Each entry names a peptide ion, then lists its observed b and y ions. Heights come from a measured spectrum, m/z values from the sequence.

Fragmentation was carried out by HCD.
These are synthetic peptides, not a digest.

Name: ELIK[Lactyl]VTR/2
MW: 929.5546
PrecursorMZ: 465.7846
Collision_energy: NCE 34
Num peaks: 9
175.119 28 y1
243.134 12 b2
276.167 30 y2
288.179 9 y4++
344.721 10 y5++
375.235 61 y3
575.351 100 y4
688.435 69 y5
801.519 3 y6

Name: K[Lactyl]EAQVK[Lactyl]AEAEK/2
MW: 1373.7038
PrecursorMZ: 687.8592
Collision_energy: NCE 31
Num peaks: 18
147.113 100 y1
274.140 4 y5++
276.155 12 y2
330.166 43 b2
347.193 26 y3
401.203 65 b3
414.727 2 b6++
476.235 11 y4
523.280 2 y9++
547.272 23 y5
550.285 1 b9++
747.388 14 y6
828.446 2 b6
846.457 20 y7
974.515 10 y8
1028.526 1 b8
1045.552 24 y9
1174.595 8 y10

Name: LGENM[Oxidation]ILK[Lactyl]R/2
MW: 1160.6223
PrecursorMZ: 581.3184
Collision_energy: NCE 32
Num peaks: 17
171.113 39 b2
175.119 100 y1
300.155 24 b3
375.235 61 y2
414.198 10 b4
431.744 9 y6++
488.319 62 y3
494.263 6 b8++
561.234 7 b5
601.403 41 y4
674.318 1 b6
748.439 36 y5
787.402 2 b7
862.482 16 y6
987.518 1 b8
991.524 3 y7
1048.546 31 y8

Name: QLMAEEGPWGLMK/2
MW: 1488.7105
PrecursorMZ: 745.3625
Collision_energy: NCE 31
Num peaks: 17
147.113 100 y1
242.150 98 b2
278.153 18 y2
373.190 40 b3
391.237 5 y3
448.259 22 y4
731.391 25 y6
759.334 4 b7
788.412 74 y7
917.455 78 y8
1046.498 59 y9
1099.488 4 b10
1117.535 77 y10
1212.572 1 b11
1248.575 92 y11
1343.612 2 b12
1361.659 9 y12

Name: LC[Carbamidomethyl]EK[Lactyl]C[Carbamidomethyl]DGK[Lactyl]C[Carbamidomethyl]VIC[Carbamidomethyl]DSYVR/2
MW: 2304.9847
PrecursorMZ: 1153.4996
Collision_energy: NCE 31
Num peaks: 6
175.119 100 y1
274.187 37 y2
437.251 18 y3
524.283 98 y4
639.310 46 y5
1066.444 5 b16++

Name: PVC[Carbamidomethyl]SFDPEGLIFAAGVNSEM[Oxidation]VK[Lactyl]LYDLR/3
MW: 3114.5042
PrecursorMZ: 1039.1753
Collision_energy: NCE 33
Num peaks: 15
175.119 46 y1
197.128 15 b2
288.203 100 y2
340.192 5 y5++
403.230 43 y3
566.293 26 y4
679.377 36 y5
879.493 39 y6
978.562 22 y7
1007.519 10 y17++
1125.597 13 y8
1254.640 17 y9
1341.672 16 y10
1455.715 18 y11
1611.805 20 y13

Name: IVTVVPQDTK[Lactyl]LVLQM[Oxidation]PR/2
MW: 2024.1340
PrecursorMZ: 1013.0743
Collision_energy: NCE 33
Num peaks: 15
175.119 27 y1
213.160 74 b2
272.172 18 y2
314.207 84 b3
413.276 55 b4
419.207 10 y3
512.344 12 b5
547.266 11 y4
660.350 22 y5
757.406 29 y12++
759.418 22 y6
872.502 14 y7
1173.666 13 y9
1288.693 11 y10
1513.804 100 y12

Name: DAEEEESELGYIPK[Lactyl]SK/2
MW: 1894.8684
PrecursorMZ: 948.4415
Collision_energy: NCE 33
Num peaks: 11
147.113 13 y1
187.071 9 b2
234.145 4 y2
316.114 17 b3
434.261 5 y3
531.314 100 y4
644.398 13 y5
864.483 22 y7
977.567 9 y8
1193.641 8 y10
1322.684 4 y11